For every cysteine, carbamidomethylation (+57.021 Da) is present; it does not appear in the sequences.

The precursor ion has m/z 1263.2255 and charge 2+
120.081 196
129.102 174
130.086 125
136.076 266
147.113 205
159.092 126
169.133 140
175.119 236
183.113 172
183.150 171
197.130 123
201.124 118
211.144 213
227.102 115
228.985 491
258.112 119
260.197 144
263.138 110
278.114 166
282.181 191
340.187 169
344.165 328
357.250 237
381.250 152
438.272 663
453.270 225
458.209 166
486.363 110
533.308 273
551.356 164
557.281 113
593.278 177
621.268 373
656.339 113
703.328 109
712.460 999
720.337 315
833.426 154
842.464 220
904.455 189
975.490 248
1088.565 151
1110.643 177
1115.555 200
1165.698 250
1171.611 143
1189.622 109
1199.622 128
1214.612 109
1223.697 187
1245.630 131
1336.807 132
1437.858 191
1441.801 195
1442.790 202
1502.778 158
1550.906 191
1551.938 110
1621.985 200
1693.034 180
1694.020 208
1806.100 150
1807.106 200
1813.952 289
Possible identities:
- PVM[Oxidation]NYVLAALTLLNQGVPEIIIK - 0.98
Mods: oxidation on M3 | Error: +1.0 ppm | Share of listed intensity explained: 54% | Cleavages seen: 15 of 22
Fragment assignments:
- 147.113: y1
- 260.197: y2
- 486.363: y4
- 712.460: y6
- 1110.643: y10
- 1336.807: y12
- 1437.858: y13
- 1621.985: y15
- 1693.034: y16
- 1806.100: y17
- 197.130: b2
- 344.165: b3
- 458.209: b4
- 621.268: b5
- 720.337: b6
- 833.426: b7
- 904.455: b8
- 975.490: b9
- 1088.565: b10
- 1189.622: b11
- 1813.952: b17
- 129.102: y1-H2O
- 130.086: y1-NH3
- 656.339: b6-CH4SO
- 1171.611: b11-H2O
- 169.133: a2
- 593.278: a5
- 227.102: internal PE
- 263.138: internal YV
- 278.114: internal NY
- 340.187: internal PEI
- 453.270: internal PEII
- 136.076: imm. Y
- 1807.106: y17 isotope

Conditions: Protease: trypsin. Acquisition details: instrument Orbitrap Exploris 480, fragmentation HCD.